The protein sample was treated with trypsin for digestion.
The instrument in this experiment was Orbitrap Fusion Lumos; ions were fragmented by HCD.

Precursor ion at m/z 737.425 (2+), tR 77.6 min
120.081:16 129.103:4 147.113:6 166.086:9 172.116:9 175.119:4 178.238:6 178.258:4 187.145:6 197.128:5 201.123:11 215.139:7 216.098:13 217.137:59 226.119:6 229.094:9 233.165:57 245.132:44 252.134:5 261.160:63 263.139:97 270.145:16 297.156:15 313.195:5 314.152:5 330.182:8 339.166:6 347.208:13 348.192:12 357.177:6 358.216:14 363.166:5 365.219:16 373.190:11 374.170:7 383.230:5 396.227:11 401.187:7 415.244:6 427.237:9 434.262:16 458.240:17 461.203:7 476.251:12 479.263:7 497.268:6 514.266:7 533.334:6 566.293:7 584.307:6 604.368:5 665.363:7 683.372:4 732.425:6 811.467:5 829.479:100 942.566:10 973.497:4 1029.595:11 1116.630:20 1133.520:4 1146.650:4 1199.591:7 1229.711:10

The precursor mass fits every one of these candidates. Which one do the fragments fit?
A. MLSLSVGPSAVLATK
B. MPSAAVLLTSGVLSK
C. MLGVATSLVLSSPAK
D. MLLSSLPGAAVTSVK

D, MLLSSLPGAAVTSVK.

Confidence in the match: secure, 99%
Fragment matches:
129.103 → y1-H2O+
147.113 → y1+
217.137 → a2+
226.119 → internal PGA
245.132 → b2+
297.156 → internal PGAA
358.216 → b3+
396.227 → internal PGAAV
415.244 → y9++
427.237 → b4-H2O+
434.262 → y4+
514.266 → b5-H2O+
533.334 → y5+
604.368 → y6+
732.425 → y8+
811.467 → y9-H2O+
829.479 → y9+
942.566 → y10+
1029.595 → y11+
1116.630 → y12+
1229.711 → y13+